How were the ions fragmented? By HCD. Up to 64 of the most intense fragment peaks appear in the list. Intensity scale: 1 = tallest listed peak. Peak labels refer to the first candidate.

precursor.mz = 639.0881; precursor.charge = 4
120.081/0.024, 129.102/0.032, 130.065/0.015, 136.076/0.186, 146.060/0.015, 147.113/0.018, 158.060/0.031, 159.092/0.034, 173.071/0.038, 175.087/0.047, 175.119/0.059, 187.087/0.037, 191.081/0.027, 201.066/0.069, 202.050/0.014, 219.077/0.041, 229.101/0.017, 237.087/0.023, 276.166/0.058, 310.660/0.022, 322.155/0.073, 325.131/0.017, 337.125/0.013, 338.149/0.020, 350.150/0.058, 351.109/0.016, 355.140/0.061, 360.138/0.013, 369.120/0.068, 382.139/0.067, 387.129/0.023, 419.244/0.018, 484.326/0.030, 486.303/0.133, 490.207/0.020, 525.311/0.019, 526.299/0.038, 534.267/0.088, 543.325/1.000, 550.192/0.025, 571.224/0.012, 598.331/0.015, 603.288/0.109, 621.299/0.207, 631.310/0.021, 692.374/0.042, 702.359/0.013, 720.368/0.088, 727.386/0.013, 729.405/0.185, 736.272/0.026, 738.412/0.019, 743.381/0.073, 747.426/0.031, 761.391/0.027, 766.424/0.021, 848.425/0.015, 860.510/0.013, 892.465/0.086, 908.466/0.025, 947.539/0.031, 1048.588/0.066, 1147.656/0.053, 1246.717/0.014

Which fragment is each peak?
147.113 → y1
747.426 → y6
860.510 → y7
947.539 → y8
1048.588 → y9
1147.656 → y10
1246.717 → y11
766.424 → y14 2+
419.244 → b3
534.267 → b4
621.299 → b5
720.368 → b6
848.425 → b7
129.102 → y1-H2O
120.081 → b2-NH3 2+
603.288 → b5-H2O
702.359 → b6-H2O
692.374 → a6
360.138 → int(TEE)
136.076 → Imm-Y

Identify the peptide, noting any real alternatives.
* RVYDSVQSSGPMVVTSLTEELKK (99%)

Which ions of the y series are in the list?
y1, y6, y7, y8, y9, y10, y11 and y14.

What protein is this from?
Suppressor of cytokine signaling 6 (SOCS6, O14544), residues 356 to 378.

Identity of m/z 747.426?
The peak at m/z 747.426 comes from y6, that is, the last 6 residues (TEELKK), charge 1+.

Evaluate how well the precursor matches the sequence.
The m/z should be 639.0862 in theory, so the error is +3.0 ppm.